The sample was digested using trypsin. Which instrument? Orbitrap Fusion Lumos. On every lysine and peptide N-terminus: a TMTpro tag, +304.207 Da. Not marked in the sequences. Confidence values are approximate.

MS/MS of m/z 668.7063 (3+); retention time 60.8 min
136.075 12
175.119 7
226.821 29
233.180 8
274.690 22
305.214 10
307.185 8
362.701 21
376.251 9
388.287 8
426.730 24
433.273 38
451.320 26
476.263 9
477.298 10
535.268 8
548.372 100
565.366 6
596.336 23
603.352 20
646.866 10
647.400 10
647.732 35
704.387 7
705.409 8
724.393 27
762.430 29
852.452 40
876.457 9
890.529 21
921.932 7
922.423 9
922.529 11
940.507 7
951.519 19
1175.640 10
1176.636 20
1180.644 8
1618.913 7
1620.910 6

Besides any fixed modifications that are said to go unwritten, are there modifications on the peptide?
None to report.

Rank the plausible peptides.
QYQQVIDNYPK (confidence 0.99)

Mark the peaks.
* 548.37 = y2
* 852.45 = b4
* 433.27 = b1
* 724.39 = b3
* 451.32 = y1
* 596.34 = b2
* 274.69 = y2^2+
* 951.52 = b5
* 136.08 = Y immonium
* 305.21 = cleaved tag
* 940.51 = y5

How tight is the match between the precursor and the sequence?
That is an error of -0.1 ppm, since the calculated m/z is 668.7064.

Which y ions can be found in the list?
y1, y2 and y5.

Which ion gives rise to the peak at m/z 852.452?
m/z 852.452 is identified as b4, representing the first 4 residues (QYQQ), charge 1+.